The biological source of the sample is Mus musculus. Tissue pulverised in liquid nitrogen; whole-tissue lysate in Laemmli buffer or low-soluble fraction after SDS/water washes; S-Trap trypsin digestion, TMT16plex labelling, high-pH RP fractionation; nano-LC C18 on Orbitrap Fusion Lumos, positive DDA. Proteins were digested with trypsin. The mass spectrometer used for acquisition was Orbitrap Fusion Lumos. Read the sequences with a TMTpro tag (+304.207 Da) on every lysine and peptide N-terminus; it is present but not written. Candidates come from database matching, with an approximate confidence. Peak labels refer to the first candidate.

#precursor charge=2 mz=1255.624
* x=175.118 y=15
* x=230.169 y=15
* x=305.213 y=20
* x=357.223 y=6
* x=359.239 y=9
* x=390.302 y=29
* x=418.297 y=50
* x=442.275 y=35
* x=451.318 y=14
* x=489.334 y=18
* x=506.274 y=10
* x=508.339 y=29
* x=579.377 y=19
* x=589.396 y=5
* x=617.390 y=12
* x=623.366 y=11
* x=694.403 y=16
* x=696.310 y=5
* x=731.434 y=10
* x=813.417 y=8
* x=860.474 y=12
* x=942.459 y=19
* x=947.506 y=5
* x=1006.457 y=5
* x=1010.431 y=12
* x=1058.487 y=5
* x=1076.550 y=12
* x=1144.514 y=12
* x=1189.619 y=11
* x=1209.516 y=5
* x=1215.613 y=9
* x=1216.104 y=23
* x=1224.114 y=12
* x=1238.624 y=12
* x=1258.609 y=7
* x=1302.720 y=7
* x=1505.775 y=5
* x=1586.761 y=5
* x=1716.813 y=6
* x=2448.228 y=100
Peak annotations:
175.118,y1 +R
359.239,y3 +AL
506.274,y4 +M(ox)
1006.457,y9
418.297,b1 +I
489.334,b2 +A
617.390,b3 +Q
731.434,b4 +N
860.474,b5 +E
947.506,b6 +S
1076.550,b7 +E
1302.720,b9 +LI
442.275,y4-CH4SO
813.417,y8-CH4SO
942.459,y9-CH4SO
1144.514,y11-CH4SO
1586.761,y15-CH4SO
390.302,a1
589.396,a3
305.213,intact tag
What it could be:
1. IAQNESELISDEAQGDM(ox)ALR - very high
Mods: oxidation on M17
Chemical formula: C97[13C]7H173N27[15N]2O40S
Explained intensity: 48%
Cleavages seen: 12 of 19
Protein: Unconventional myosin-VI (Myo6, Q64331)
Residues: 1016-1035
Species: Mus musculus
Measured neutral mass: 2509.233 Da
Order taken from the database: S10-D11, E12-D16, A18-L19